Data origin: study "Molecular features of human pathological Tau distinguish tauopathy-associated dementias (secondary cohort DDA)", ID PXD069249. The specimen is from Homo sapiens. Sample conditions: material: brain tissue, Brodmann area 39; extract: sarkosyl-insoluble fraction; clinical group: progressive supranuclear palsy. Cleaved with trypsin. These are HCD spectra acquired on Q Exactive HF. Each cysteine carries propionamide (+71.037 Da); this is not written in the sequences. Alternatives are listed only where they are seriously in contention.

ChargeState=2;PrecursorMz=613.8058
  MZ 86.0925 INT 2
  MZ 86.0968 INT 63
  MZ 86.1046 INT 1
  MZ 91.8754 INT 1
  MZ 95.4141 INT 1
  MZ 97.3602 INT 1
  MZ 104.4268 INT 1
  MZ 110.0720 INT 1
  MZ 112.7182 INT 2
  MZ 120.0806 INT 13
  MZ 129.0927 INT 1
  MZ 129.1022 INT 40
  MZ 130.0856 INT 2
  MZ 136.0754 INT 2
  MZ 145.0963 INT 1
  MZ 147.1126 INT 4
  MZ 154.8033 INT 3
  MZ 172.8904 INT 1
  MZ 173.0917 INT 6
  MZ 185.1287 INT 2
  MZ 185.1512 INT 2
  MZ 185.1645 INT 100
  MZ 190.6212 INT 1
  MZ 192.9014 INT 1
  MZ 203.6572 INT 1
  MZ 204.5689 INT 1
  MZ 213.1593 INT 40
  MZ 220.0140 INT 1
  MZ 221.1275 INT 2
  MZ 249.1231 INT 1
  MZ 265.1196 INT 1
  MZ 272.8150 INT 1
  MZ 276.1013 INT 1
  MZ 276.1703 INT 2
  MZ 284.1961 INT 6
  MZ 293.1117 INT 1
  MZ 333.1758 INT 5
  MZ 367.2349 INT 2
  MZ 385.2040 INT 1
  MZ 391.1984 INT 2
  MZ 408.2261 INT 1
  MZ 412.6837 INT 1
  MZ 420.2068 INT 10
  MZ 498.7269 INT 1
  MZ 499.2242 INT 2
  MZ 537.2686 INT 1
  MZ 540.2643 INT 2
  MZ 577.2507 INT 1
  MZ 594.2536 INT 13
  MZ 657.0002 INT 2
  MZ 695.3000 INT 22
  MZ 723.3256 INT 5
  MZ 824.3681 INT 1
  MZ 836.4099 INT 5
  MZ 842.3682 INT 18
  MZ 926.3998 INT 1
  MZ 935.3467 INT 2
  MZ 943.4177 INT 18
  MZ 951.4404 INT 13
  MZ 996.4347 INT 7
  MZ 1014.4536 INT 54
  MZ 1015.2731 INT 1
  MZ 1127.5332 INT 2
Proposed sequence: VIATFTCSGEK
Assignment confidence: secure
PTMs: only the fixed ones; Mass error: -3.4 ppm; Matched intensity: 86%; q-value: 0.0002
Peak annotations:
m/z 86.0968: imm L/I
m/z 120.0806: imm F
m/z 129.1022: y1-H2O
m/z 130.0856: y1-NH3
m/z 145.0963: int AT-CO
m/z 147.1126: y1
m/z 173.0917: int AT
m/z 185.1287: int IA
m/z 185.1645: a2
m/z 213.1593: b2
m/z 221.1275: int TF-CO
m/z 249.1231: int TF
m/z 276.1013: int TC
m/z 284.1961: b3
m/z 333.1758: y3
m/z 367.2349: b4-H2O
m/z 412.6837: y7-H2O 2+
m/z 420.2068: y4
m/z 498.7269: y9-H2O 2+
m/z 594.2536: y5
m/z 695.3000: y6
m/z 842.3682: y7
m/z 943.4177: y8
m/z 996.4347: y9-H2O
m/z 1014.4536: y9
m/z 1127.5332: y10